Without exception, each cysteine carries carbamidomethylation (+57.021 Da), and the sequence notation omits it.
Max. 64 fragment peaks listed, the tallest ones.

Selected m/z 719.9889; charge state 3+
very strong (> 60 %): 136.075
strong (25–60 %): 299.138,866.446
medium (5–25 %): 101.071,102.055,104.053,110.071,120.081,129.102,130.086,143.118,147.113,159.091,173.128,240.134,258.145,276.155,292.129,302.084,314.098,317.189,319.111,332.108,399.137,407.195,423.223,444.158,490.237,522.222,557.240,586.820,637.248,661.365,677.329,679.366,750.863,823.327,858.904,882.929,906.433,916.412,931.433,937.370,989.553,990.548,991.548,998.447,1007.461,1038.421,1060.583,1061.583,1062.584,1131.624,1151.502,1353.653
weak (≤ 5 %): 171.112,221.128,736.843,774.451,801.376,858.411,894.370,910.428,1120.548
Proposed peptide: YYDDTFPSMKEQMVFEK
Estimated probability: 99%
Monoisotopic mass: 2156.9435 Da
Backbone bonds with an ion: 8 of 16
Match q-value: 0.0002
Organism: Homo sapiens
Measured neutral mass: 2156.945 Da
Order not shown by the fragments: D4-T5, P7-K10, E11-V14
Labelled peaks: 147.113 (y1) | 276.155 (y2) | 423.223 (y3) | 910.428 (y7) | 1353.653 (y11) | 677.329 (y11^2) | 750.863 (y12^2) | 858.904 (y14^2) | 916.412 (y15^2) | 129.102 (y1-18) | 130.086 (y1-17) | 258.145 (y2-18) | 299.138 (a2) | 314.098 (int. DDT-18) | 332.108 (int. DDT) | 101.071 (Imm-Q) | 102.055 (Imm-E) | 104.053 (Imm-M) | 120.081 (Imm-F) | 136.075 (Imm-Y)

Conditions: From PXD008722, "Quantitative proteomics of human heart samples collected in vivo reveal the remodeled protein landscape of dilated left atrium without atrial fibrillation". The sample derives from Homo sapiens. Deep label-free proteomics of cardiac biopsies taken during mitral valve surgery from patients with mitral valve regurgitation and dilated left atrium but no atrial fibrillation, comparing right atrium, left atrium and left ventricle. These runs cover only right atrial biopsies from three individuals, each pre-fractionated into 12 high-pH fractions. Experimental condition: material: right atrium biopsy; clinical group: mitral valve regurgitation; fraction: 3. Digestion was done with trypsin. The instrument was Q Exactive, and the fragmentation method was HCD.